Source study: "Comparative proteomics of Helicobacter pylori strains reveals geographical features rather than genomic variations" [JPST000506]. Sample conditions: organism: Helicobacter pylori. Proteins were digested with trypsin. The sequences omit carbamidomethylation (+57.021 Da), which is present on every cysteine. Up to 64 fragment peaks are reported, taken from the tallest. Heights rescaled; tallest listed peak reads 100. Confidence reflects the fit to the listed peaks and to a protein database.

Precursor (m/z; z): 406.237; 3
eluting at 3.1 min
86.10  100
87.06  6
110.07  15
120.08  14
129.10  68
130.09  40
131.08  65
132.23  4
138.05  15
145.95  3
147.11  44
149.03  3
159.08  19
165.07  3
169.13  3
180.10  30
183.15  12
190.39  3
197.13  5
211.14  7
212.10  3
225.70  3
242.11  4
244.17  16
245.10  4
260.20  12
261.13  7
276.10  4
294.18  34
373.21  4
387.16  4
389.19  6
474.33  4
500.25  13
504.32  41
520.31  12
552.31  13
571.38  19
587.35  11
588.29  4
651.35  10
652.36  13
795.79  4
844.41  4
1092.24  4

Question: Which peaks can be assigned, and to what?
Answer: 147.11 y1 +K, 260.20 y2 +L, 474.33 y4 +TI, 571.38 y5 +P, 552.31 y9 2+, 261.13 b2 +IM(+15.99), 389.19 b3 +Q, 129.10 y1-H2O, 130.09 y1-NH3, 520.31 y9-CH4SO 2+, 197.13 b2-CH4SO, 86.10 L/I immonium

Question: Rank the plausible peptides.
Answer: IM(+15.99)QEKPTILK (confidence 99%)

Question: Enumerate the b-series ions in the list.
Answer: b2 and b3.